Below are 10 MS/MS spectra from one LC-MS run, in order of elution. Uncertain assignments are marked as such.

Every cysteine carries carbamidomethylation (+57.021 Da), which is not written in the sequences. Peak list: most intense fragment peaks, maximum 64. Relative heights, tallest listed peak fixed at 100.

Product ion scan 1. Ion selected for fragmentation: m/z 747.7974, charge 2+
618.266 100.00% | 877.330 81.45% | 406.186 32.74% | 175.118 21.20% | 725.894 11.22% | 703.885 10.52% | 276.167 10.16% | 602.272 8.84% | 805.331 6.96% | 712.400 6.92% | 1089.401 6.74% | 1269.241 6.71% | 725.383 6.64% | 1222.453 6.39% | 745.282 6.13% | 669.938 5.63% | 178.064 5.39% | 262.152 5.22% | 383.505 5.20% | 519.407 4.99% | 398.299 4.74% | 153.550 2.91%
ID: GRLCDCDPDCAR (0.90)
Fragment assignments:
| m/z | ion |
|---|---|
| 175.118 | y1 |
| 406.186 | y3 |
| 602.272 | b5 |
| 618.266 | y5 |
| 745.282 | b6-NH3 |
| 877.330 | b7 |
| 1089.401 | b9 |

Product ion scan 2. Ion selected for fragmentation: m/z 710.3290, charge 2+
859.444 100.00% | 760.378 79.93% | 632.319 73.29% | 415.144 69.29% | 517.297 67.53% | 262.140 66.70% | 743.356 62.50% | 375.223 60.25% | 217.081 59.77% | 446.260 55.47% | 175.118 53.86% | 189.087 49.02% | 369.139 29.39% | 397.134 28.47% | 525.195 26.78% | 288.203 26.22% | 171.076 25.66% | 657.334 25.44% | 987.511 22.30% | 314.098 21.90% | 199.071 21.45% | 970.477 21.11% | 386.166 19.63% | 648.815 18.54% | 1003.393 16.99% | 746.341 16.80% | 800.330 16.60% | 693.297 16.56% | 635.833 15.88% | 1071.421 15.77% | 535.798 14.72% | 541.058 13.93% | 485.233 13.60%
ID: ESDTQVQDAALDK (0.90)
Fragment assignments:
| m/z | ion |
|---|---|
| 189.087 | a2 |
| 199.071 | b2-H2O |
| 217.081 | b2 |
| 262.140 | y2 |
| 314.098 | b3-H2O |
| 375.223 | y3 |
| 386.166 | internal-QDAA |
| 415.144 | b4-H2O |
| 446.260 | y4 |
| 517.297 | y5 |
| 632.319 | y6 |
| 743.356 | y7-NH3 |
| 760.378 | y7 |
| 859.444 | y8 |
| 970.477 | y9-NH3 |
| 987.511 | y9 |

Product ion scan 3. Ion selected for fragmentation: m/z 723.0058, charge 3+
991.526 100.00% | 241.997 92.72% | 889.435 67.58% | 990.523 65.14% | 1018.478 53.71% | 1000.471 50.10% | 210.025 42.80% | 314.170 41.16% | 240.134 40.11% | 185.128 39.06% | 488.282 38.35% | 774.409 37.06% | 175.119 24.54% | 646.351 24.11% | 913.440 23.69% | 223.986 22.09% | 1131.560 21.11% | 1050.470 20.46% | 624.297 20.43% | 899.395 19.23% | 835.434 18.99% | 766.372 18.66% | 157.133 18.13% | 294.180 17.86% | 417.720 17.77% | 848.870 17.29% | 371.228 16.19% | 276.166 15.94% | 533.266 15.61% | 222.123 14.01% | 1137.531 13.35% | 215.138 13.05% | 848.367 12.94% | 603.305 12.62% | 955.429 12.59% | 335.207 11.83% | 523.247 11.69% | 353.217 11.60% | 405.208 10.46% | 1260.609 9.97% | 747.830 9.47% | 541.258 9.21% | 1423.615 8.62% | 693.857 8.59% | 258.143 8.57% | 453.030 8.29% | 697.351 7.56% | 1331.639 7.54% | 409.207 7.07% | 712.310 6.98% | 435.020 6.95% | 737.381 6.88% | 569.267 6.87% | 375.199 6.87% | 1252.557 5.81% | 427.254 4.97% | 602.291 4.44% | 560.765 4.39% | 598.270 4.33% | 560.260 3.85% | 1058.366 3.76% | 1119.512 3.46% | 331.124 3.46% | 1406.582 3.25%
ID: EKLTSNAGNDHSFYDLAER (0.99)
Fragment assignments:
| m/z | ion |
|---|---|
| 175.119 | y1 |
| 240.134 | b2-H2O |
| 258.143 | b2 |
| 314.170 | internal-LAE |
| 353.217 | b3-H2O |
| 371.228 | b3 |
| 375.199 | y3 |
| 488.282 | y4 |
| 560.260 | y9-H2O++ |
| 560.765 | y9-H2O++ 13C |
| 569.267 | y9++ |
| 603.305 | y5 |
| 712.310 | y12++ |
| 747.830 | y13++ |
| 766.372 | y6 |
| 848.367 | y15++ |
| 848.870 | y15++ 13C |
| 913.440 | y7 |
| 955.429 | y17++ |
| 1000.471 | y8 |
| 1119.512 | y9-H2O |
| 1137.531 | y9 |
| 1252.557 | y10 |
| 1406.582 | y12-NH3 |
| 1423.615 | y12 |

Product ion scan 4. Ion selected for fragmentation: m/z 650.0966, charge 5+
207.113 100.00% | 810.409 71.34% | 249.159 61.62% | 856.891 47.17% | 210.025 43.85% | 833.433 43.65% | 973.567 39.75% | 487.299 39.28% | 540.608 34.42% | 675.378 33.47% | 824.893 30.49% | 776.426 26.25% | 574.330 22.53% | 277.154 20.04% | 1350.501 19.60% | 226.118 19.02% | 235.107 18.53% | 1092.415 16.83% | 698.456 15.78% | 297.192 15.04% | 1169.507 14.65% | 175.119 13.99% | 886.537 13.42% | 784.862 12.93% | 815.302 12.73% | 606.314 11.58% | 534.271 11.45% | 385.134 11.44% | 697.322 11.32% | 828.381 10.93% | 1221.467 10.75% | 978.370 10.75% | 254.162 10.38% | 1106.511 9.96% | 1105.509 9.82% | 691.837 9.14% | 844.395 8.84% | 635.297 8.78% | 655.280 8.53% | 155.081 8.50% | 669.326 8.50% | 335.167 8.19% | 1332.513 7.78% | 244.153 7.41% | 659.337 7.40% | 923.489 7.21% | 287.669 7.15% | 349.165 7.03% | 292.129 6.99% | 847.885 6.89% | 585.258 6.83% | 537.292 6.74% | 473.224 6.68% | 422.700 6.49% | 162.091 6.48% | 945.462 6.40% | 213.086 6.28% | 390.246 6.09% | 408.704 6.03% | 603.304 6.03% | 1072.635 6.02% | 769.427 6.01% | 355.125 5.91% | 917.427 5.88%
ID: YLEEDYCRNPDGDPRPWCFTTSPSKR (0.60) / YLEENYCRNPDGDPRPWCFTTSPSKR isolated at M+1 (0.30)
Different peptides fit this precursor.
Fragment assignments for the first candidate:
| m/z | ion |
|---|---|
| 175.119 | y1 |
| 244.153 | y4++ |
| 249.159 | a2 |
| 277.154 | b2 |
| 287.669 | y5++ |
| 385.134 | internal-PDGD |
| 390.246 | y3 |
| 487.299 | y4 |
| 537.292 | internal-PRPW |
| 540.608 | y13+++ |
| 574.330 | y5 |
| 675.378 | y6 |
| 697.322 | internal-PRPWC |
| 776.426 | y7 |
| 810.409 | y13++ |
| 844.395 | internal-PRPWCF |
| 923.489 | y8 |

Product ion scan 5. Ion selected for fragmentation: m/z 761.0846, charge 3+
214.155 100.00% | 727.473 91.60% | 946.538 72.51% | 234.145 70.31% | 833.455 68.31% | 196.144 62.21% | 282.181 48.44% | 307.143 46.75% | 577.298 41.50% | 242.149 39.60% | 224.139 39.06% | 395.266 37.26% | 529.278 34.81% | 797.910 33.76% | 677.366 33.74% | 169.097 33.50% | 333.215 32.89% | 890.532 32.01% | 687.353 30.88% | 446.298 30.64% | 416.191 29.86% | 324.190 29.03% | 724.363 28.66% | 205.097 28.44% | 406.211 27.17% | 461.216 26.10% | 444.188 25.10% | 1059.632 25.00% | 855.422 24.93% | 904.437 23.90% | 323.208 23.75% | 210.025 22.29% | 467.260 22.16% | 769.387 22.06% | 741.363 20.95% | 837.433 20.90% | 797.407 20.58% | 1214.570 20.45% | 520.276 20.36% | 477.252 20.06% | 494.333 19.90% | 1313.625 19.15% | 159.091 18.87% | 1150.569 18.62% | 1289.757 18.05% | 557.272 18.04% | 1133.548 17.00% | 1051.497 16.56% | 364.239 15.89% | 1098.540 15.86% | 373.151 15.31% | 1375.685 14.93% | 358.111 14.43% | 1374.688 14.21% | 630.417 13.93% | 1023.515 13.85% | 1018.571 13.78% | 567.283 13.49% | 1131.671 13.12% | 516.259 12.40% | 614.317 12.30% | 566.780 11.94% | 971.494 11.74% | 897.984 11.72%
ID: QIVFYFGHGTLQYPAILVSK (0.90)
Fragment assignments:
| m/z | ion |
|---|---|
| 214.155 | a2 |
| 224.139 | b2-H2O |
| 234.145 | y2 |
| 242.149 | b2 |
| 282.181 | internal-PAI |
| 323.208 | b3-H2O |
| 324.190 | b3-NH3 |
| 333.215 | y3 |
| 364.239 | y7++ |
| 395.266 | internal-PAIL |
| 446.298 | y4 |
| 494.333 | internal-PAILV |
| 516.259 | b9-H2O++ |
| 557.272 | internal-VFYF |
| 566.780 | b10-H2O++ |
| 567.283 | b10-H2O++ 13C |
| 630.417 | y6 |
| 687.353 | b12-H2O++ |
| 727.473 | y7 |
| 769.387 | b13-NH3++ |
| 837.433 | b7-H2O |
| 890.532 | y8 |
| 1131.671 | y10 |
| 1133.548 | b10-NH3 |
| 1150.569 | b10 |
| 1289.757 | y12 |
| 1374.688 | b12-NH3 |
| 1375.685 | b12-NH3 13C |
Likely interfering peptide: FGANAILGVSLAVCK (2+), giving b2 205.097, y2 307.143, y3 406.211, b5 461.216, y4 477.252, y6 677.366, y8 833.455, y9 946.538

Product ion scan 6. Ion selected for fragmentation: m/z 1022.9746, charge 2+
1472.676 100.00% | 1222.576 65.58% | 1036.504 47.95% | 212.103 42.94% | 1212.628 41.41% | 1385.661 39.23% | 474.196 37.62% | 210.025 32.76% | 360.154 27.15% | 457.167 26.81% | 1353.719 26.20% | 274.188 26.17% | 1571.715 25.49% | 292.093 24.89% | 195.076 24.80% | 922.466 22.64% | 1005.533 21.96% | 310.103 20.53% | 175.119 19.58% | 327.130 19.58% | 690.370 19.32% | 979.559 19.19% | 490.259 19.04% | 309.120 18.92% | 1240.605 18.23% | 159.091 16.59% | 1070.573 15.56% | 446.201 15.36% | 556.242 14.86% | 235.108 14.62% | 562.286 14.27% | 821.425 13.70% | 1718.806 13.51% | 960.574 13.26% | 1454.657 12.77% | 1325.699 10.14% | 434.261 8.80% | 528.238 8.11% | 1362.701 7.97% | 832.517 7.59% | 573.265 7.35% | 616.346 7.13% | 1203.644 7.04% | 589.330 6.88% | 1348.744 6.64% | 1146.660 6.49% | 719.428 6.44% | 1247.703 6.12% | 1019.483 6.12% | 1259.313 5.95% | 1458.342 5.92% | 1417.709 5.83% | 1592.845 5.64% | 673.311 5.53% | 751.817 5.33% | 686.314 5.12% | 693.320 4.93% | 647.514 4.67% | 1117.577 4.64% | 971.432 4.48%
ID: NPDFVSYWNTMTVSEVR (0.99)
Fragment assignments:
| m/z | ion |
|---|---|
| 159.091 | imm W |
| 175.119 | y1 |
| 195.076 | b2-NH3 |
| 212.103 | b2 |
| 274.188 | y2 |
| 309.120 | b3-H2O |
| 310.103 | b3-NH3 |
| 327.130 | b3 |
| 360.154 | internal-PDF |
| 446.201 | a4 |
| 457.167 | b4-NH3 |
| 474.196 | b4 |
| 490.259 | y4 |
| 556.242 | b5-NH3 |
| 573.265 | b5 |
| 589.330 | y5 |
| 690.370 | y6 |
| 693.320 | y11++ |
| 821.425 | y7 |
| 922.466 | y8 |
| 1019.483 | y9-NH3 |
| 1036.504 | y9 |
| 1222.576 | y10 |
| 1385.661 | y11 |
| 1454.657 | y12-H2O |
| 1472.676 | y12 |
| 1718.806 | y14 |

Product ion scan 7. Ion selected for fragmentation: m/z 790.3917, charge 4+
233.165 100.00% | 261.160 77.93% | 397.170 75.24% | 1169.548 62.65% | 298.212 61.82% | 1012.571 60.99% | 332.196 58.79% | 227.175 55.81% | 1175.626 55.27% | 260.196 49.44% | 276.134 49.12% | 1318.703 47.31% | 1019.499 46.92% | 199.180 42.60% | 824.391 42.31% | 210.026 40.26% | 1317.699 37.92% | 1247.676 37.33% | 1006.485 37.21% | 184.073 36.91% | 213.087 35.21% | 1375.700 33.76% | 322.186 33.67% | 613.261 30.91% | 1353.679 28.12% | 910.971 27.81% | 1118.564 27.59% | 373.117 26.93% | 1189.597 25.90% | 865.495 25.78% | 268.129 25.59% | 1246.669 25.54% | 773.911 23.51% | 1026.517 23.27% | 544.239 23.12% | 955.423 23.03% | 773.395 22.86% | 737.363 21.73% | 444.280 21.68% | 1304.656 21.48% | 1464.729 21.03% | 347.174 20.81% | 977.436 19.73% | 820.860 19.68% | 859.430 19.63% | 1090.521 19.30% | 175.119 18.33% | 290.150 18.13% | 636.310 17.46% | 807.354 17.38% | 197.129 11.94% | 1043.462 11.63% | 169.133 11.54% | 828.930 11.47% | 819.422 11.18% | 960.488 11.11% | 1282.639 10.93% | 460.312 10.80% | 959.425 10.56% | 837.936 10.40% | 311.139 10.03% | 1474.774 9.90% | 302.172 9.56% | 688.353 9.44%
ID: VGGGYGSTQSTIMVFQAVAEYWSHVKDLK (0.90)
Fragment assignments:
| m/z | ion |
|---|---|
| 260.196 | y2 |
| 302.172 | internal-STI |
| 688.353 | y11++ |
| 773.395 | y13++ |
| 807.354 | b9 |
| 828.930 | y14-NH3++ |
| 910.971 | y15++ |
| 960.488 | y16++ |
| 977.436 | b11-H2O |
| 1012.571 | y8 |
| 1090.521 | b12-H2O |
| 1175.626 | y9 |
| 1282.639 | y22-NH3++ |
| 1304.656 | y10 |
| 1375.700 | y11 |
| 1464.729 | y26-NH3++ |
| 1474.774 | y12 |

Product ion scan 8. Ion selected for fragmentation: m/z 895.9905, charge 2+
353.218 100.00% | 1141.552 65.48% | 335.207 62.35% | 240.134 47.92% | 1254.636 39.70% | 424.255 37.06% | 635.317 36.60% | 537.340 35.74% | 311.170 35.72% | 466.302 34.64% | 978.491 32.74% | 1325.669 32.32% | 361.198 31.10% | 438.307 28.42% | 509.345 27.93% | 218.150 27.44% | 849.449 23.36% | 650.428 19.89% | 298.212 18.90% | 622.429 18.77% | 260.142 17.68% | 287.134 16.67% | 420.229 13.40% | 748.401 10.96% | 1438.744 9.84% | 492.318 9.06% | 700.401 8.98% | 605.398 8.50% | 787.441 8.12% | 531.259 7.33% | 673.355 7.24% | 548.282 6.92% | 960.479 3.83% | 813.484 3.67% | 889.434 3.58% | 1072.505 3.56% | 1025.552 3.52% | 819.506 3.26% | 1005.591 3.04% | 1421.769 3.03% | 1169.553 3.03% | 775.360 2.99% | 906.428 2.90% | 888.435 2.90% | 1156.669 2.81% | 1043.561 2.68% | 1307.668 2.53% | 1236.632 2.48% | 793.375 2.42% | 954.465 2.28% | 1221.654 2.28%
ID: [Gln->pyro-Glu]-QKLLALYETISQAMKA (0.99)
Fragment assignments:
| m/z | ion |
|---|---|
| 218.150 | y2 |
| 240.134 | b2 |
| 260.142 | internal-MK |
| 287.134 | internal-SQA |
| 298.212 | internal-LLA |
| 335.207 | b3-H2O |
| 353.218 | b3 |
| 420.229 | y4 |
| 438.307 | a4 |
| 466.302 | b4 |
| 509.345 | a5 |
| 531.259 | y5-NH3 |
| 537.340 | b5 |
| 548.282 | y5 |
| 622.429 | a6 |
| 635.317 | y6 |
| 650.428 | b6 |
| 748.401 | y7 |
| 813.484 | b7 |
| 849.449 | y8 |
| 960.479 | y9-H2O |
| 978.491 | y9 |
| 1141.552 | y10 |
| 1156.669 | b10 |
| 1236.632 | y11-H2O |
| 1254.636 | y11 |
| 1307.668 | y12-H2O |
| 1325.669 | y12 |

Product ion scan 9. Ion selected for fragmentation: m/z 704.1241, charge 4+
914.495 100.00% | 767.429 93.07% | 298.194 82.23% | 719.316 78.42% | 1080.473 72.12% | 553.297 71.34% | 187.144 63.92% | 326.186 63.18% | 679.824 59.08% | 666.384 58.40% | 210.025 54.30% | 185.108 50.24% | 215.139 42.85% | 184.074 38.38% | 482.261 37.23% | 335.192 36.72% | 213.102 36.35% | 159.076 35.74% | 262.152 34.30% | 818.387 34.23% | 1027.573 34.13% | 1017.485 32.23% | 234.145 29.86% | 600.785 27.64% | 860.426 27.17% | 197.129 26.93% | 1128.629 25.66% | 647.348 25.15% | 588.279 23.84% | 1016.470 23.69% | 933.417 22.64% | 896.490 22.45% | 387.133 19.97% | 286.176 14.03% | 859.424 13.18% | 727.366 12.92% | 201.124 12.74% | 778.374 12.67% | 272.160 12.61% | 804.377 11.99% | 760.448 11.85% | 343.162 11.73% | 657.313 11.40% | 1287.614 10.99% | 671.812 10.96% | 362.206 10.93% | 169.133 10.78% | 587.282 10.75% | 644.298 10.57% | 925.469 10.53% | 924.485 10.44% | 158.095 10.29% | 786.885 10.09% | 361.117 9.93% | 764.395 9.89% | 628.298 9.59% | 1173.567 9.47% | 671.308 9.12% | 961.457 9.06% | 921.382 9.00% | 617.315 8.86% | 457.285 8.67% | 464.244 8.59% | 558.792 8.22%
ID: SALNDMKVENANALTITLFTLAFTSK (0.99)
Fragment assignments:
| m/z | ion |
|---|---|
| 159.076 | b2 |
| 234.145 | y2 |
| 272.160 | b3 |
| 286.176 | internal-ALT |
| 335.192 | y3 |
| 343.162 | internal-LND |
| 361.117 | internal-NDM |
| 362.206 | internal-TLF |
| 464.244 | y4-H2O |
| 482.261 | y4 |
| 553.297 | y5 |
| 587.282 | b11++ |
| 644.298 | b12++ |
| 666.384 | y6 |
| 671.308 | b13-NH3++ |
| 671.812 | b13-NH3++ 13C |
| 679.824 | b13++ |
| 727.366 | b14-H2O++ |
| 767.429 | y7 |
| 778.374 | b15-NH3++ |
| 786.885 | b15++ |
| 859.424 | b8 |
| 896.490 | y8-H2O |
| 914.495 | y8 |
| 1027.573 | y9 |
| 1128.629 | y10 |
| 1173.567 | b11 |
| 1287.614 | b12 |

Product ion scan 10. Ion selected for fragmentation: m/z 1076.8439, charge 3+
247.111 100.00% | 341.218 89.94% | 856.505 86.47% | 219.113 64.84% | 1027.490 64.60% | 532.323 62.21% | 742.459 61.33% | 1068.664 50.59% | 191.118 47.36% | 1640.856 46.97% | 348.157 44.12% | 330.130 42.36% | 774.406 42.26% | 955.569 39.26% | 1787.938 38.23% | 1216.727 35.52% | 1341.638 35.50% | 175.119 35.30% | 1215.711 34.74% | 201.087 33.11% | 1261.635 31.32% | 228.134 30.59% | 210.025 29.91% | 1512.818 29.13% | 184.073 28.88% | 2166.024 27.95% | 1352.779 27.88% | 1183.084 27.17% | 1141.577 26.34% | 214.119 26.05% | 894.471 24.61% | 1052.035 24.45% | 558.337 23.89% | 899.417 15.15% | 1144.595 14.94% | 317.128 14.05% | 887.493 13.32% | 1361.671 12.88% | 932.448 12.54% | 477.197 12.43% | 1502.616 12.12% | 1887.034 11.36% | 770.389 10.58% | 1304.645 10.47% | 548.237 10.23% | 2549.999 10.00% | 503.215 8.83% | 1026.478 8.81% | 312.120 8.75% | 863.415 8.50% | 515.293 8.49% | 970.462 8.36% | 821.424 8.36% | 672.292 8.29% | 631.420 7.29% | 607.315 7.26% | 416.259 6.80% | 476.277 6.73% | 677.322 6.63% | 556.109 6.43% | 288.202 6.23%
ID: FAEEACGVMMSEVFGACHFLVNPLPFLR (0.99)
Fragment assignments:
| m/z | ion |
|---|---|
| 175.119 | y1 |
| 191.118 | a2 |
| 201.087 | internal-AE |
| 214.119 | internal-VN |
| 219.113 | b2 |
| 288.202 | y2 |
| 312.120 | internal-AEE-H2O |
| 317.128 | internal-CGV |
| 330.130 | internal-AEE |
| 348.157 | b3 |
| 477.197 | b4 |
| 515.293 | y4-NH3 |
| 532.323 | y4 |
| 548.237 | b5 |
| 742.459 | y6 |
| 856.505 | y7 |
| 894.471 | y15++ |
| 955.569 | y8 |
| 1052.035 | y18++ |
| 1068.664 | y9 |
| 1183.084 | y20++ |
| 1215.711 | y10 |
| 1352.779 | y11 |
| 1512.818 | y12 |
| 1640.856 | y14 |
| 1787.938 | y15 |

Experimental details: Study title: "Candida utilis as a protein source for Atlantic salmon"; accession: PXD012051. Source organism: Salmo salar. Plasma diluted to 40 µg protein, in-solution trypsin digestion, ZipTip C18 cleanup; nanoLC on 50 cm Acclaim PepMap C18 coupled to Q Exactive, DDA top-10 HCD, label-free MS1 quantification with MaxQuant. Sample conditions: material: blood plasma. Digested with trypsin. Acquired on Q Exactive.